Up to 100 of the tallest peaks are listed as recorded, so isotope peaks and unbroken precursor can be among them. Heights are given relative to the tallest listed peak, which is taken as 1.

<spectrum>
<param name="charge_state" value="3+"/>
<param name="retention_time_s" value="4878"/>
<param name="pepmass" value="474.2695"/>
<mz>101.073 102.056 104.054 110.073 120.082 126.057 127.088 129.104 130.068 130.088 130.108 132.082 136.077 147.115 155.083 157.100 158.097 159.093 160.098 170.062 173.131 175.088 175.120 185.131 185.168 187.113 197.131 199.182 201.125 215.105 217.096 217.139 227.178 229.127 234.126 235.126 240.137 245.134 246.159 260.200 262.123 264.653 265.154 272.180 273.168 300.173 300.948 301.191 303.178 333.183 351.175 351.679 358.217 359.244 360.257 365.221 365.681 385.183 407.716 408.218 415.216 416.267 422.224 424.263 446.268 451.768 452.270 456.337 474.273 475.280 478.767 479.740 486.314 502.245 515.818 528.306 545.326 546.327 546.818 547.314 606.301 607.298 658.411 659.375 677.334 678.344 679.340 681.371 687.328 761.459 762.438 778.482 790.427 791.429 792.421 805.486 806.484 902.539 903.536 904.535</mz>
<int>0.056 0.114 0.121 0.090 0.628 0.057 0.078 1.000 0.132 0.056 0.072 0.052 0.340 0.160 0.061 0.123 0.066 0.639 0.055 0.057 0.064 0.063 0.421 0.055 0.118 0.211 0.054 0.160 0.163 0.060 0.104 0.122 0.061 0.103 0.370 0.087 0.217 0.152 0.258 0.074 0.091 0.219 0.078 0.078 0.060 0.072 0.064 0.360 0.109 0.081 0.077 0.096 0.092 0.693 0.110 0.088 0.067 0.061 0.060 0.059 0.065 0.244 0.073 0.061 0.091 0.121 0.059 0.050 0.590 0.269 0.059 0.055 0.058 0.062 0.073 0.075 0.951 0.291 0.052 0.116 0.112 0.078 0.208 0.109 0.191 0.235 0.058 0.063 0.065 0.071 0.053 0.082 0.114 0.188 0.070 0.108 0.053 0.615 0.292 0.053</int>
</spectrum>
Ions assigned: 102.056 imm E; 120.082 imm F; 158.097 y1-NH3; 159.093 imm W; 160.098 imm W iso1; 175.120 y1; 229.127 y2-NH3; 234.126 a2; 246.159 y2; 262.123 b2; 264.653 y4-NH3++; 265.154 y4-NH3++ iso1; 273.168 y4++; 358.217 PFL internal; 359.244 y3; 451.768 y7++; 452.270 y7++ iso1; 486.314 KPFL internal; 502.245 b4-NH3; 515.818 y8++; 528.306 y4-NH3; 545.326 y4; 546.327 y4 iso1; 658.411 y5; 805.486 y6; 806.484 y6 iso1; 902.539 y7; 903.536 y7 iso1; 904.535 y7 iso2
Peptide: NFEKPFLWLAR (confidence 99%)
Chemical formula: C70H101N17O15; Monoisotopic mass: 1419.7663 Da; Precursor error: +14.3 ppm; Intensity explained: 44%; Bond coverage: 9 of 10; Source protein: GTP-binding nuclear protein Ran (RAN, P62826); Position in protein: 156-166; Observed mass: 1419.787 Da; Specificity: one end was not made by the enzyme; Order not fixed by the main ion series: N1-F2

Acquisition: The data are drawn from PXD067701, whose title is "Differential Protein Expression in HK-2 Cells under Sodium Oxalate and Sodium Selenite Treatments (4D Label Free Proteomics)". The specimen is from Homo sapiens. Urea lysis, FASP trypsin digestion; nanoLC (EASY nLC 1200, 30 cm C18, 150 min gradient) on Q Exactive HF-X, data-dependent acquisition, HCD top 60. Recorded for this sample: strain: HK-2; material: cells. The protease here was trypsin. These are HCD spectra.